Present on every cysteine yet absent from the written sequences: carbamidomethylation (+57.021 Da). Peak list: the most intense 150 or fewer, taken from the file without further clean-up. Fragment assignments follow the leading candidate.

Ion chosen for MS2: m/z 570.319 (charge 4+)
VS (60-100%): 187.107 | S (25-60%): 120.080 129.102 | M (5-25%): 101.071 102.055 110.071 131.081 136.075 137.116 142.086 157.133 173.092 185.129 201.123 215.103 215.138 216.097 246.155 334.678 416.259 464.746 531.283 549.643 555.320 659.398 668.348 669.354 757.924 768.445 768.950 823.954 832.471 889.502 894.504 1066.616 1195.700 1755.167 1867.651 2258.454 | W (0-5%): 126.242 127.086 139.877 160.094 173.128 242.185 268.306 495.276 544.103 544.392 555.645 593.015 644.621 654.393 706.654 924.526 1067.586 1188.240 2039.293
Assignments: 246.155 = y2 +AR | 416.259 = y4 +GL | 531.283 = y5 +D | 668.348 = y6 +H | 334.678 = y6++ | 894.504 = y8 +LI | 1066.616 = y10 +TA | 654.393 = y12++ +LK | 768.445 = y14++ +EV | 832.471 = y15++ +Q | 555.320 = y15+++ | 593.015 = y16+++ +L | 924.526 = y17++ +A | 215.103 = b2 +DV | 823.954 = y15-NH3++ | 187.107 = a2 | 157.133 = AL-CO internal | 173.092 = TA internal | 185.129 = AL internal | 216.097 = NT internal | 242.185 = LK internal | 101.071 = Imm-Q | 102.055 = Imm-E | 110.071 = Imm-H | 669.354 = y6 iso1 | 768.950 = y14++ iso1
Possible identities:
1) DVNTALQEVLKTALIHDGLAR via the M+1 peak: probable
Molecular formula: C99H169N29O32
Source protein: Small ribosomal subunit protein eS12 (RPS12, P25398)
Protein positions: 13-33
Organism: Homo sapiens
Stretches of unproven order: D1-V2, N3-T4, E8-V9, L10-K11, T12-A13, G18-L19, A20-R21

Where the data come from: The material is from Homo sapiens. Conditions of this sample: material: cell lysate; method: SILAC, Q Exactive; silac pair: MCF-10A vs MCF-7. Fragmentation used: HCD.